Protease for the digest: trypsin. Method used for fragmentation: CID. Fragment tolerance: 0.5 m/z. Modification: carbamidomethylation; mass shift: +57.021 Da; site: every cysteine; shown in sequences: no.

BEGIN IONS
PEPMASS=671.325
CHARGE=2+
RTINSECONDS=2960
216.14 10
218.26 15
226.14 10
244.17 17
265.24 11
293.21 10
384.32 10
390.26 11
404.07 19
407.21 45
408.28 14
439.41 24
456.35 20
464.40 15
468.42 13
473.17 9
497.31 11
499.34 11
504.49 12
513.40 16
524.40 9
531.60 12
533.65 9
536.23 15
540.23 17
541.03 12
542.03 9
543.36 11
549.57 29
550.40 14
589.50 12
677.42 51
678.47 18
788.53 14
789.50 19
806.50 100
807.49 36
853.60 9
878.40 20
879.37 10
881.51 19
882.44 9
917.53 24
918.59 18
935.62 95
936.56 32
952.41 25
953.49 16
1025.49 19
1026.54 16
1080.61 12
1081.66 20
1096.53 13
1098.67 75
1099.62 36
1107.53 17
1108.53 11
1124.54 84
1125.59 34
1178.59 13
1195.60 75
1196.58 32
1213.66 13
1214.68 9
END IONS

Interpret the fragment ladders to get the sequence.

In neutral form, the 2+ precursor at m/z 671.325 has a mass of 1340.635 Da.

Take water plus a proton (19.018) as the start and read the y series from the C-terminus:
y2 218.26: +199.24 = a mass that would fit A + K/Q
y4 464.40: +246.14 = a mass that would fit D + M, or F + V, or M(+15.99) + V
y6 677.42: +213.02 = a mass that would fit G + R, or N + V
y7 806.50: +129.08 = E
y8 935.62: +129.12 = E
y9 1098.67: +163.05 = Y
Final y -> MH+: 242.97 = a mass that would fit D + K/Q, or E + N, or G + W, or R + S

b series | from N-terminus | start H+ (1.007):
b2 244.17: +243.16 = a mass that would fit D + K/Q, or E + N, or G + W, or R + S
b3 407.21: +163.04 = Y
b4 536.23: +129.02 = E
b(n) 878.40: +342.17 = a mass that would fit R + W
b(n) 1025.49: +147.09 = F
b(n) 1124.54: +99.05 = V
b(n) 1195.60: +71.06 = A
Step from the final b ion to the whole peptide (MH+ - H2O): 128.03 = K/Q

Reading, N- to C-terminus: (243.16 Da)YEE(213.02 Da)FVA(K/Q) (unresolved stretches are given as masses).

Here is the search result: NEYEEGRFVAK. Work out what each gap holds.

243.16: NE, 243.086 by calculation
213.02: GR, 213.123 by calculation
Its calculated mass is 1340.636 Da, and the precursor gives 1340.635.

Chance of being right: 0.99
Annotated peaks: y7 (806.50), y8 (935.62), b9 (1124.54), y9 (1098.67), b10 (1195.60), y6 (677.42), b3 (407.21), y7 isotope (807.49), y9 isotope (1099.62), b9 isotope (1125.59), y8 isotope (936.56), b10 isotope (1196.58), y8-H2O (917.53), b7 (878.40), y7++ (404.07), y7-NH3 (789.50), b8 (1025.49), y6 isotope (678.47), y8-H2O isotope (918.59), b9-NH3 (1107.53), b2 (244.17), y2 (218.26), y4 (464.40), b4 (536.23), y7-H2O (788.53), b3 isotope (408.28), b10-NH3 (1178.59), y8++ (468.42), a9 (1096.53), y9-H2O (1080.61), b3-NH3 (390.26), b9-NH3 isotope (1108.53), a2 (216.14), b2-H2O (226.14), b7 isotope (879.37)